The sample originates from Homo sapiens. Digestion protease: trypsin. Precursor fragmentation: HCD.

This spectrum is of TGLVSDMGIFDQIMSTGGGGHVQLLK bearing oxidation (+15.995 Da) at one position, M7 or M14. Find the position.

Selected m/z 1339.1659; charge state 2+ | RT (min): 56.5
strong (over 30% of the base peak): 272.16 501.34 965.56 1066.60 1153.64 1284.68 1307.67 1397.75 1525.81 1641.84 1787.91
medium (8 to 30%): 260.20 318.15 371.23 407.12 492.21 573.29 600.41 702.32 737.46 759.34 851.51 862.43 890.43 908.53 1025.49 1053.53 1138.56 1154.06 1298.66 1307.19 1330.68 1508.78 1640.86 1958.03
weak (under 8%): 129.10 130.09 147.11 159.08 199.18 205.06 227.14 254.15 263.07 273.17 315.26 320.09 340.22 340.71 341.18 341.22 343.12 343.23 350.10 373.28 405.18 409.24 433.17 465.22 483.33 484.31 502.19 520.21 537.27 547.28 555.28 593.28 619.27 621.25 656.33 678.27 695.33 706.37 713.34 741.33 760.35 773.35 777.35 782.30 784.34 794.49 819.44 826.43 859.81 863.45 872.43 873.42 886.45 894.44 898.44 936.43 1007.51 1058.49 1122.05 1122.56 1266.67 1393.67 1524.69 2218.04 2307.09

The modification is placed on M7, which gives TGLVSDM[Oxidation]GIFDQIMSTGGGGHVQLLK. The site that agrees with y13 at 1284.68, y14 at 1397.75 and y17 at 1787.91 is M7 and not M14.

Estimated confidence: confident, 99%
Peak identities:
1284.68,y13
1153.64,y12
965.56,y10
272.16,b3
1787.91,y17
1066.60,y11
1397.75,y14
1525.81,y15
501.34,y4
1640.86,y16
600.41,y5
890.43,b9
1508.78,y15-NH3
908.53,y9
1154.06,y22(2+)
759.34,b8-H2O
407.12,int(SDM[Oxidation]G)
737.46,y6
862.43,a9
1958.03,y19
260.20,y2
371.23,b4
851.51,y8
702.32,b7-H2O
573.29,b6
318.15,int(M[Oxidation]GI)
343.23,a4
373.28,y3
777.35,b8
872.43,b9-H2O
826.43,b9-CH4SO
1266.67,y13-H2O
555.28,b6-H2O
484.31,y4-NH3
2307.09,y22
794.49,y7
483.33,y4-H2O
1393.67,b13
1524.69,b14
433.17,int(DM[Oxidation]GI)
656.33,b7-CH4SO
129.10,y1-H2O
350.10,int(SDM[Oxidation])
147.11,y1
465.22,int(M[Oxidation]GIF)
254.15,b3-H2O
341.22,int(VQL)
263.07,int(DM[Oxidation])
159.08,b2
130.09,y1-NH3
205.06,int(M[Oxidation]G)
320.09,int(DM[Oxidation]G)